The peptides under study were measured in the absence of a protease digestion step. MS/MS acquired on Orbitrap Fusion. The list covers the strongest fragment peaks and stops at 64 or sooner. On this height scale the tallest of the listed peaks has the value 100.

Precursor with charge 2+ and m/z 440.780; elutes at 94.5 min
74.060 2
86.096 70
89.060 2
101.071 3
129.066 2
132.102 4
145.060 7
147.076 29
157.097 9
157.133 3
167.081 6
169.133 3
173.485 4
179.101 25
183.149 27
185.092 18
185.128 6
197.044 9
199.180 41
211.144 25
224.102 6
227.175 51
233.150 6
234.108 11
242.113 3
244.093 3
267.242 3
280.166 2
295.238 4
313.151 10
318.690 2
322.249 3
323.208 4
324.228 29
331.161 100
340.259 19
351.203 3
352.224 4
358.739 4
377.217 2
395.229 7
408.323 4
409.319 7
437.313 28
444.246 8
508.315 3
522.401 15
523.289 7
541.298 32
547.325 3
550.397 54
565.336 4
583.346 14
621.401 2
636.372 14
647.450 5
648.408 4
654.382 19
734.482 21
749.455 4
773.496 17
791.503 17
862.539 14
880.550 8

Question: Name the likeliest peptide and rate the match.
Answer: LLLPLPSGA
Est. probability: 99%
Runners-up: none close

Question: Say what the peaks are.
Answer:
- 86.096: imm(L/I)
- 129.066: y2-H2O
- 145.060: int. SG
- 147.076: y2
- 157.097: int. PS-CO
- 167.081: int. PS-H2O
- 183.149: int. LP-CO
- 185.092: int. PS
- 199.180: a2
- 211.144: int. LP
- 224.102: int. PSG-H2O
- 227.175: b2
- 234.108: y3
- 242.113: int. PSG
- 313.151: y4-H2O
- 322.249: b3-H2O
- 324.228: int. LLP
- 331.161: y4
- 340.259: b3
- 395.229: int. PLPS
- 409.319: a4
- 437.313: b4
- 444.246: y5
- 522.401: a5
- 523.289: y6-H2O
- 541.298: y6
- 550.397: b5
- 636.372: y7-H2O
- 647.450: b6
- 654.382: y7
- 734.482: b7
- 749.455: y8-H2O
- 773.496: b8-H2O
- 791.503: b8
- 880.550: parent